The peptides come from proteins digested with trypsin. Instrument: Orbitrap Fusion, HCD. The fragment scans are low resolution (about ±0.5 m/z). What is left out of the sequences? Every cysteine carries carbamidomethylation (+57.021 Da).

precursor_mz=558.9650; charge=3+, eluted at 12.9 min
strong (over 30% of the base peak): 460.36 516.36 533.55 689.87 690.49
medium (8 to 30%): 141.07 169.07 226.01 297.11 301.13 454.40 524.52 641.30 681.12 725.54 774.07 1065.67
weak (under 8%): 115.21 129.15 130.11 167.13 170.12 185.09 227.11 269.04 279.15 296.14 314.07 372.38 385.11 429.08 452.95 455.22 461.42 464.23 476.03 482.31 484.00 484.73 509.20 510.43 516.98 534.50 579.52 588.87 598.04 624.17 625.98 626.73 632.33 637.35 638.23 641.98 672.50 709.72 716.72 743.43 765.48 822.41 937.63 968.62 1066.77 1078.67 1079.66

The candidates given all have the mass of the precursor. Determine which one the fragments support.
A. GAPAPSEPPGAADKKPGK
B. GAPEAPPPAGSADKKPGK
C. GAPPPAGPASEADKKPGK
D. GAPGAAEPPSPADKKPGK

Chosen: A (GAPAPSEPPGAADKKPGK). Matched b and y ions: 19 for A, 11 for B, 12 for C and 13 for D.

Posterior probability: 0.99
Marked peaks: 301.13 = y3, 672.50 = y6, 743.43 = y7, 968.62 = y10, 1065.67 = y11, 533.55 = y11++, 598.04 = y12++, 641.30 = y13++, 689.87 = y14++, 460.36 = y14+++, 774.07 = y16++, 516.36 = y16+++, 226.01 = b3, 297.11 = b4, 524.52 = y11-H2O++, 681.12 = y14-H2O++, 454.40 = y14-H2O+++, 725.54 = y15++ or y7-H2O, 1066.77 = y11 iso1